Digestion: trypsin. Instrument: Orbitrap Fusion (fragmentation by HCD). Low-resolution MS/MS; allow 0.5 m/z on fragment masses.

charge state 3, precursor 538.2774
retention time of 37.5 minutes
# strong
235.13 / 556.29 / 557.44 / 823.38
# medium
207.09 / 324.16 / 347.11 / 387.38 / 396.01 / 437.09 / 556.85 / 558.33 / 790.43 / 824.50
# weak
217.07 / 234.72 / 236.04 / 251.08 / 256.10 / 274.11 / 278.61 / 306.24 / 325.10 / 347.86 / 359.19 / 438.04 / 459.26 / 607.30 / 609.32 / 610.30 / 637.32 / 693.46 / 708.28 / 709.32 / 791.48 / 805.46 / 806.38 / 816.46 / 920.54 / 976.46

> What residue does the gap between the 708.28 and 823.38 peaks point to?
The distance between the peaks is 115.10, which fits the residue mass of aspartate (D), 115.03.

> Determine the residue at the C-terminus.
Arginine, written R.

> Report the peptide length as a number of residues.
Residue count: 15.

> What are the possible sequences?
DTGILHADPHPGNLR 0.99

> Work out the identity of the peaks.
ion	m/z
y4+	459.26
y5+	556.29
y5++	278.61
y6+	693.46
y6++	347.11
y7+	790.43
y7++	396.01
y9+	976.46
b2+	217.07
b3+	274.11
b6+	637.32
b7+	708.28
b8+	823.38
b9+	920.54
b3-H2O+	256.10
b8-H2O+	805.46
a4+	359.19
a6+	609.32
b7+ iso1	709.32
y7+ iso1	791.48
b8-H2O+ iso1	806.38
b8+ iso1	824.50

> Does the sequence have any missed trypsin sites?
Missed cleavages: none.

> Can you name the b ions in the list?
b2, b3, b6, b7, b8 and b9.

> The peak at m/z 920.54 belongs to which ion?
The peak at m/z 920.54 comes from b9+, that is, the first 9 residues (DTGILHADP), charge 1+.